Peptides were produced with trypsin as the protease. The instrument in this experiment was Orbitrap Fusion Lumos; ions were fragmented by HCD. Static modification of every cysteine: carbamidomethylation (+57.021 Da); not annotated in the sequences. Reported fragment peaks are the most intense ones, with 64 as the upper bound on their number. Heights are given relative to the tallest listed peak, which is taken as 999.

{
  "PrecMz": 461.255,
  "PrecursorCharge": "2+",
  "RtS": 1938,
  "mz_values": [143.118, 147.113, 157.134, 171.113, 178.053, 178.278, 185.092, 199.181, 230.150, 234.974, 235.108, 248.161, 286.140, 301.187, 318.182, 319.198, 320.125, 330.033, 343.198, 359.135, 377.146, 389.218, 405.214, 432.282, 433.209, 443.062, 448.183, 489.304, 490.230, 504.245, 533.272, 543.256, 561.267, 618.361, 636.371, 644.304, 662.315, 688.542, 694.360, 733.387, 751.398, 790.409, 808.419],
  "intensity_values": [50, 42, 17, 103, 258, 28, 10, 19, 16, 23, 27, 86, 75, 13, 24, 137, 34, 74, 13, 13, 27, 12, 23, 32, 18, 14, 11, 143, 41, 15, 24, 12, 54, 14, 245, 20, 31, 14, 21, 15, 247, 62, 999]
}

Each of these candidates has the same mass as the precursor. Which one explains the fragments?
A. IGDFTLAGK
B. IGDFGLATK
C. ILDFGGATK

IGDFGLATK, listed as B. Count of matched b and y ions: 8 for A, 12 for B and 4 for C.

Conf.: confident
Labelled peaks:
143.118  a2
147.113  y1
171.113  b2
230.150  y2-H2O
248.161  y2
286.140  b3
301.187  y3-H2O
318.182  int. FGL
319.198  y3
320.125  int. GDF
343.198  int. GLAT
377.146  int. GDFG
389.218  int. FGLA
405.214  a4
432.282  y4
433.209  b4
489.304  y5
490.230  b5
618.361  y6-H2O
636.371  y6
733.387  y7-H2O
751.398  y7
790.409  y8-H2O
808.419  y8